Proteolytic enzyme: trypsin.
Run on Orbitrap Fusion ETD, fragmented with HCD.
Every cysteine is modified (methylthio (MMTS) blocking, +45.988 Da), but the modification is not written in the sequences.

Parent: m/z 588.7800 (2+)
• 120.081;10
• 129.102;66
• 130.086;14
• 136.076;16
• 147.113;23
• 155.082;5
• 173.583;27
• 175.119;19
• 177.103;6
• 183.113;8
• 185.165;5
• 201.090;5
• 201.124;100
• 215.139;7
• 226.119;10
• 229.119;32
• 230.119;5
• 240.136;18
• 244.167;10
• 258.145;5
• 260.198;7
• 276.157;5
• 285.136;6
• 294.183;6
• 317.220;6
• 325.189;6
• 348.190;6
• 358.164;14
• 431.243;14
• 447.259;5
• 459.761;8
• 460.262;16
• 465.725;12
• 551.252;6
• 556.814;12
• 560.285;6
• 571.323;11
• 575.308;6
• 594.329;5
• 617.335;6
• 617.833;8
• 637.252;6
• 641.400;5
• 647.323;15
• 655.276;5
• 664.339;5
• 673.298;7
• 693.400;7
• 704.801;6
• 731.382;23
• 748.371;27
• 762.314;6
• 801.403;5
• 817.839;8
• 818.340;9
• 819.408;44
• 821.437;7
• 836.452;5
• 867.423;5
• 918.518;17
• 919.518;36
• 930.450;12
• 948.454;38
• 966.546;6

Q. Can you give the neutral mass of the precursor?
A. 1175.545 Da, found by subtracting 1.00728 from the m/z and multiplying the difference by 2.

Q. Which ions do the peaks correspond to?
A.
147.113 → y1
294.183 → y2
431.243 → y3
560.285 → y4
647.323 → y5
748.371 → y6
819.408 → y7
948.454 → y8
229.119 → b2
358.164 → b3
129.102 → y1-H2O
130.086 → y1-NH3
801.403 → y7-H2O
930.450 → y8-H2O
465.725 → y8-H2O++
201.124 → a2
201.090 → int(EA)
285.136 → int(HF)
120.081 → immonium F

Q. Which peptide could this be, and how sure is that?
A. DLEATSEHFK, probability 0.99

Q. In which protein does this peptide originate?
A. Vesicle-associated membrane protein 8 (Vamp8, O70404), residues 50 to 59.